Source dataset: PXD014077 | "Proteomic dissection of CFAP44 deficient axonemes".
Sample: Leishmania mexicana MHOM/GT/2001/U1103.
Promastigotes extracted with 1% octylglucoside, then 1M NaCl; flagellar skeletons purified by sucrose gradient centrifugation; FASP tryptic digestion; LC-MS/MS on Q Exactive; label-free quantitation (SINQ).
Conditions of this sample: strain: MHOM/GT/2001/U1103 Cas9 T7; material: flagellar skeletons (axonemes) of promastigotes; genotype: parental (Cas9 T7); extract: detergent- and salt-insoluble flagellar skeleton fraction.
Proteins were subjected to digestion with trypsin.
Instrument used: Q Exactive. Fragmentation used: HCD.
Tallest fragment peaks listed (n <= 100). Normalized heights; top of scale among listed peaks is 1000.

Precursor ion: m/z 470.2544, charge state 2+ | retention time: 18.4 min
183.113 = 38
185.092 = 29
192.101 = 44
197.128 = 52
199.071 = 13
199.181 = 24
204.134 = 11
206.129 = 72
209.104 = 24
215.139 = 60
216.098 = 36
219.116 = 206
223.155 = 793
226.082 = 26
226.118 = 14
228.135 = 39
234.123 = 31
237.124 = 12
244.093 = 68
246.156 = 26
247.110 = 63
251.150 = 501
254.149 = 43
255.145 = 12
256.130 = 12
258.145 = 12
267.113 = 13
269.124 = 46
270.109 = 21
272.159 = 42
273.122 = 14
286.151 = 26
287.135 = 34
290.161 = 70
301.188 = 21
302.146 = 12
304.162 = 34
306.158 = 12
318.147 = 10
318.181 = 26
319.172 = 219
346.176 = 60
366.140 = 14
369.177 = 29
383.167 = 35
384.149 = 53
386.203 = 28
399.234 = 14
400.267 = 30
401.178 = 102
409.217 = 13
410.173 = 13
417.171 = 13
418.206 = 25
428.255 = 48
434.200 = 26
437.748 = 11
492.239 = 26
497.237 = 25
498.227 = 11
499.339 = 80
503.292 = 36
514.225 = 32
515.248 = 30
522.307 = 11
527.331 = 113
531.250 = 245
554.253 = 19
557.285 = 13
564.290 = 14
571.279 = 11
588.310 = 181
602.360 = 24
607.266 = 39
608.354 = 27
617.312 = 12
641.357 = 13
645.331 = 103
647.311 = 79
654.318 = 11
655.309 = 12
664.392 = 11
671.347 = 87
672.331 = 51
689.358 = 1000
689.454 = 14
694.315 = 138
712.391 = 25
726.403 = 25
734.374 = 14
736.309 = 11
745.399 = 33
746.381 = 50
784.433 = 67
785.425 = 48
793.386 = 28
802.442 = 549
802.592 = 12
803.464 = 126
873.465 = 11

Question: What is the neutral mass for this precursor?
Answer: Neutral mass: 938.494 Da; formula: (m/z − 1.00728) × 2.

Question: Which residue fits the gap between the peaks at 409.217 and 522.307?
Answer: The peaks are 113.090 apart, matching leucine or isoleucine (L/I) with residue mass 113.084.

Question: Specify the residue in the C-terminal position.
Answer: That is arginine (R).

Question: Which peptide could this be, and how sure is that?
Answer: HLTGLNER (confidence 99%)

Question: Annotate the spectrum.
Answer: 197.128: internal LT-H2O | 215.139: internal LT | 216.098: internal NE-CO | 223.155: a2 | 226.082: internal NE-H2O | 228.135: internal LN | 244.093: internal NE | 251.150: b2 | 254.149: internal LTG-H2O | 272.159: internal LTG | 286.151: y2-H2O | 287.135: y2-NH3 | 304.162: y2 | 386.203: internal TGLN | 401.178: y3-NH3 | 409.217: b4 | 418.206: y3 | 522.307: b5 | 571.279: y5-NH3 | 588.310: y5 | 671.347: y6-H2O | 672.331: y6-NH3 | 689.358: y6 | 784.433: y7-H2O | 802.442: y7

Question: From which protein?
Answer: EF-hand domain-containing protein (LMXM_15_1340, E9AQC6), residues 111 to 118.